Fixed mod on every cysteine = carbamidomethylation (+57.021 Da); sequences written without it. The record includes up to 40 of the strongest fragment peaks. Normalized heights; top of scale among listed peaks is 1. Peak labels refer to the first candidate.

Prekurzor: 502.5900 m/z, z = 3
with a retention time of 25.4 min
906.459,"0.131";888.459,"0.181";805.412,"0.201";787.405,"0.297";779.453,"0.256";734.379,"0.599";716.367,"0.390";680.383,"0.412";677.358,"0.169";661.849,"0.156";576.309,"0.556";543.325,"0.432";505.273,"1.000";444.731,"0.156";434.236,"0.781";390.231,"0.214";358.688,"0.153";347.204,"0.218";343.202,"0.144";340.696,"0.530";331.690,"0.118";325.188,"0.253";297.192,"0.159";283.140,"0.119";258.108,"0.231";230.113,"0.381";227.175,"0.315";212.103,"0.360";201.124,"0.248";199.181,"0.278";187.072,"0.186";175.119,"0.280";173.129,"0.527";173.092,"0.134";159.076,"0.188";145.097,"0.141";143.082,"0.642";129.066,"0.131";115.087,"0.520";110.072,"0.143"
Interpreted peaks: 175.119: y1 +R, 347.204: y3 +AT, 434.236: y4 +S, 505.273: y5 +A, 576.309: y6 +A, 677.358: y7 +T, 734.379: y8 +G, 805.412: y9 +A, 906.459: y10 +T, 143.082: b2 +AA, 230.113: b3 +S, 716.367: y8-H2O, 358.688: y8-H2O(2+), 787.405: y9-H2O, 888.459: y10-H2O, 444.731: y10-H2O(2+), 212.103: b3-H2O, 325.188: b4-H2O, 115.087: a2, 129.066: AG internal, 145.097: TA-CO internal, 159.076: AS internal, 173.092: TA internal, 173.129: SI-CO internal, 187.072: GE internal, 201.124: SI internal, 258.108: AGE internal
Potential peptides: {"AASIAGETAGTAASATR": "almost certain, 99%"}
PTMs: none | Chemical formula: C60H104N20O25 | Calculated mass: 1504.7481 Da | Mass error: +0.0 ppm | Share of listed intensity explained: 73% | Cleavages seen: 11 of 16 | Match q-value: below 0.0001 | Protein match: Uncharacterized protein (FRAAL6767, Q0RAZ8) | Position in protein: 39-55 | Neutral mass: 1504.748 Da

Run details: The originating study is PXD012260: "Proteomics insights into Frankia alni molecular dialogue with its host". The sample originates from Frankia alni ACN14a. Experimental condition: strain: ACN14a. The peptides result from digestion with trypsin. The instrument was Q Exactive.